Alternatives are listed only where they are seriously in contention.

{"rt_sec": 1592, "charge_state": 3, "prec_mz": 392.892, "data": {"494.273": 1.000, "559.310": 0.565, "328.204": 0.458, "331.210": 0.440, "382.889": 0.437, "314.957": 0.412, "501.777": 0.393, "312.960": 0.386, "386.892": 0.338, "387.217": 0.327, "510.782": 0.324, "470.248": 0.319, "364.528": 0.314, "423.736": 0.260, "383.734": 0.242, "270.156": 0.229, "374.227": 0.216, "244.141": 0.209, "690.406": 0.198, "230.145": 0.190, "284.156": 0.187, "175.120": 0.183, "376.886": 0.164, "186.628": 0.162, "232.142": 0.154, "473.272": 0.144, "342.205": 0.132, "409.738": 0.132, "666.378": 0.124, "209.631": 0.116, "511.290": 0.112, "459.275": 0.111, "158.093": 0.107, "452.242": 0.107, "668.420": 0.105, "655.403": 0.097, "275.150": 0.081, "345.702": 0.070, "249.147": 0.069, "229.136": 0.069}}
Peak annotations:
158.093  y1-NH3
175.120  y1
232.142  y2
244.141  b4^2+
284.156  b5-NH3^2+
331.210  y3
342.205  b6^2+
345.702  y6^2+
386.892  parent-H2O^3+
387.217  parent-NH3^3+
423.736  b7^2+
470.248  b4-NH3
473.272  b8^2+
494.273  y4
501.777  b9^2+
510.782  y9^2+
666.378  b6-NH3
690.406  y6
Candidate peptides:
1. RRSSPVYVGR (firm)
PTMs: none; Monoisotopic mass: 1175.6523 Da; Protein: Protein-glutamine gamma-glutamyltransferase 2 (TGM2, P21980); Residues: 213-222; Neutral mass: 1175.654 Da; Order taken from the database: R2-S4, P5-V6

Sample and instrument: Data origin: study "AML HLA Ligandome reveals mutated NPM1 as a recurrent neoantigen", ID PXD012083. The sample was sourced from Homo sapiens. Enzyme: none (no digestion step). The spectra were recorded with CID fragmentation.